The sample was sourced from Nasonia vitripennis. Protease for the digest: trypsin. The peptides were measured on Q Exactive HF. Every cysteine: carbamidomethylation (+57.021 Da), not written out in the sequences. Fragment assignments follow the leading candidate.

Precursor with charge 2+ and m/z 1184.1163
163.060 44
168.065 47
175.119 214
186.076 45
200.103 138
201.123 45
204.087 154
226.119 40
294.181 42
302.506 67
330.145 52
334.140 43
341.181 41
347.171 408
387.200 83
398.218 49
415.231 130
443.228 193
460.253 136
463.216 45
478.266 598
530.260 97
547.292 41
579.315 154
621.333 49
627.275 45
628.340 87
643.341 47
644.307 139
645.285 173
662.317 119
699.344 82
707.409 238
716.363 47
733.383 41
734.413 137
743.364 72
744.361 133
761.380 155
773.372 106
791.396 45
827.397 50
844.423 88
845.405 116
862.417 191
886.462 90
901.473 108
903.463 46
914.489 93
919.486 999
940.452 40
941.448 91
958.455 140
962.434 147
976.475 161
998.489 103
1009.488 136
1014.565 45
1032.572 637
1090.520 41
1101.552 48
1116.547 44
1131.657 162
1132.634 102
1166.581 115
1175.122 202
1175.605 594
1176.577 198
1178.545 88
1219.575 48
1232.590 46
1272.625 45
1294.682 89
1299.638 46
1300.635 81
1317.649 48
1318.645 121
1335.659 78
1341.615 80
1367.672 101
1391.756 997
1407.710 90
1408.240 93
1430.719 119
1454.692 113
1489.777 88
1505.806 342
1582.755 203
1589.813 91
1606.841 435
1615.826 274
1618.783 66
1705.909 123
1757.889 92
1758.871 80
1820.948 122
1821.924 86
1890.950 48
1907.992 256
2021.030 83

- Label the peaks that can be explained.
  200.10 b2, 201.12 internal LS, 294.18 y2, 330.15 b3-NH3, 341.18 internal PDK, 347.17 b3, 443.23 b4-NH3, 460.25 b4, 463.22 internal FLSD, 478.27 y4, 530.26 b5-NH3, 547.29 b5, 579.32 y5, 644.31 b6-H2O, 645.29 b6-NH3, 662.32 b6, 707.41 y6, 733.38 a7, 743.36 b7-H2O, 744.36 b7-NH3, 761.38 b7, 844.42 b8-H2O, 845.41 b8-NH3, 862.42 b8, 886.46 b16-NH3 2+, 901.47 y8-H2O, 919.49 y8, 958.46 b9-H2O, 976.48 b9, 1014.57 y9-H2O, 1032.57 y9, 1131.66 y10, 1175.12 p-H2O 2+, 1175.61 p-NH3 2+, 1219.58 b11-NH3, 1294.68 y11, 1317.65 b12-H2O, 1318.65 b12-NH3, 1335.66 b12, 1391.76 y12, 1430.72 b13-H2O, 1505.81 y13, 1589.81 y14-NH3, 1606.84 y14, 1705.91 y15, 1820.95 y16, 1890.95 y17-NH3, 1907.99 y17, 2021.03 y18

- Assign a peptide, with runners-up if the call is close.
  QAFLSDVTNPYVLPDKTPSFK 0.99

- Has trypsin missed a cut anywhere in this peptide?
  1 altogether: after K16.

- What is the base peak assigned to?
  m/z 919.486 is y8: the last 8 residues (PDKTPSFK), charge 1+.

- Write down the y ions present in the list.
  y2, y4, y5, y6, y8, y9, y10, y11, y12, y13, y14, y15, y16, y17 and y18.

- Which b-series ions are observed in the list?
  b2, b3, b4, b5, b6, b7, b8, b9 and b12.